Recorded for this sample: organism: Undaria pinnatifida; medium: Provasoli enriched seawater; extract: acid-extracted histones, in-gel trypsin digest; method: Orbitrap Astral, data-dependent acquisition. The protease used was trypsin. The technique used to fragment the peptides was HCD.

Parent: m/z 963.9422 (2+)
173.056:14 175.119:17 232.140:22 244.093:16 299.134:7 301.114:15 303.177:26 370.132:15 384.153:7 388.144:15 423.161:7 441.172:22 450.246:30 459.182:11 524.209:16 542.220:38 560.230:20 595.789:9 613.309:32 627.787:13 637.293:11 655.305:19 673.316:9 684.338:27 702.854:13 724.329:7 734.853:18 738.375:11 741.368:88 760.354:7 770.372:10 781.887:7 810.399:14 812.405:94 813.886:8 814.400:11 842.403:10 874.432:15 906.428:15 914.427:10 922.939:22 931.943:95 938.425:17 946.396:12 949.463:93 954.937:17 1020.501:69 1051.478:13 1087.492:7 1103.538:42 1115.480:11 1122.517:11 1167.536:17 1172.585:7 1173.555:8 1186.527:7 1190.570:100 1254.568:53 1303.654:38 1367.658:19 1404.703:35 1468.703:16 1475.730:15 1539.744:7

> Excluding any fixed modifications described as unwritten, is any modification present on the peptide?
Yes, this peptide has oxidation on M10.

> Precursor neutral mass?
With 1.00728 as the proton mass, (m/z − 1.00728) × 2 = 1925.870 Da.

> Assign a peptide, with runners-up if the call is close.
DGAGSATLSM(ox)AHAGAYFAGR (confidence 99%)

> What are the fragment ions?
  173.056 b2+
  175.119 y1+
  232.140 y2+
  244.093 b3+
  301.114 b4+
  303.177 y3+
  370.132 b5-H2O+
  388.144 b5+
  441.172 b6-H2O+
  450.246 y4+
  459.182 b6+
  542.220 b7-H2O+
  560.230 b7+
  595.789 y12-CH4SO++
  613.309 y5+
  627.787 y12++
  655.305 b8-H2O+
  673.316 b8+
  702.854 y14-CH4SO++
  734.853 y14++
  738.375 y15-CH4SO++
  741.368 y7+
  760.354 b9+
  770.372 y15++
  781.887 y16-CH4SO++
  810.399 y17-CH4SO++
  812.405 y8+
  813.886 y16++
  842.403 y17++
  874.432 y19-CH4SO++
  906.428 y19++
  914.427 b11-CH4SO+
  931.943 prec-CH4SO++
  949.463 y9+
  954.937 prec-H2O++
  1020.501 y10+
  1051.478 b12-CH4SO+
  1103.538 y11-CH4SO+
  1115.480 b12+
  1122.517 b13-CH4SO+
  1167.536 y11+
  1190.570 y12-CH4SO+
  1254.568 y12+
  1303.654 y13-CH4SO+
  1367.658 y13+
  1404.703 y14-CH4SO+
  1468.703 y14+
  1475.730 y15-CH4SO+
  1539.744 y15+